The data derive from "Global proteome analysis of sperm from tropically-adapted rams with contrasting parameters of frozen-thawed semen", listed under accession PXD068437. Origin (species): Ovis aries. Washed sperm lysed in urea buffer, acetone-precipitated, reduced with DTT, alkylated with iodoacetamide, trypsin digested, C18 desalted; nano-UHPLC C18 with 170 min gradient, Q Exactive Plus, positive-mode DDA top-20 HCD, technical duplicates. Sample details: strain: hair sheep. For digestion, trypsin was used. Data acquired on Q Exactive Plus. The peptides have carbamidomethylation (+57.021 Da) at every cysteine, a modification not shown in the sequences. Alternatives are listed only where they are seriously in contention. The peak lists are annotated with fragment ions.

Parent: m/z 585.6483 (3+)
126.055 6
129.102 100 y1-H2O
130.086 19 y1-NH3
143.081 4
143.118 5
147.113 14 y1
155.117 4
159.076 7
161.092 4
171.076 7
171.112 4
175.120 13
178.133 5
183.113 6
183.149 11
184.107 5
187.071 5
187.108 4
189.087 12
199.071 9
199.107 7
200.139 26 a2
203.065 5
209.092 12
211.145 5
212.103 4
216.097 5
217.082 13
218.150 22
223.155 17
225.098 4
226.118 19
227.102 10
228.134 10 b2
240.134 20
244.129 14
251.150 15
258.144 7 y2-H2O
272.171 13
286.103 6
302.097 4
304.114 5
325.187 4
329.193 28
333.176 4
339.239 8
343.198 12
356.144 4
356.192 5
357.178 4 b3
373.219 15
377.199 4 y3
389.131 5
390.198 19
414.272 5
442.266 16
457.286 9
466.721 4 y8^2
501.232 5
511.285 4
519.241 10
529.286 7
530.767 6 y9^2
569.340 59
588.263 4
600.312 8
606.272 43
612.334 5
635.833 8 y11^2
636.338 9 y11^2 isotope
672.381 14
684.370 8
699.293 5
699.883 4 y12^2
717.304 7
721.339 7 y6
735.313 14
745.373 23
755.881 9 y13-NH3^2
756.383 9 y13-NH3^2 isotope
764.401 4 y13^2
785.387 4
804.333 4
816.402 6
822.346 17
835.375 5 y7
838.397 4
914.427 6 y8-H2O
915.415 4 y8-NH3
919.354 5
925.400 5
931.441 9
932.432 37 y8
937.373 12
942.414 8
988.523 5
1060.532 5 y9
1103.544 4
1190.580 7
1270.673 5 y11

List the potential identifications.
{"NLEKPIKPNSQETEK": 0.99}
Probably mixed in: KDVVSTDADSESEGDAK (3+), giving 218.150 (y2) | 244.129 (b2) | 333.176 (y3) | 343.198 (b3) | 390.198 (y4) | 442.266 (b4) | 519.241 (y5) | 606.272 (y6) | 735.313 (y7) | 745.373 (b7) | 822.346 (y8) | 931.441 (b9) | 937.373 (y9)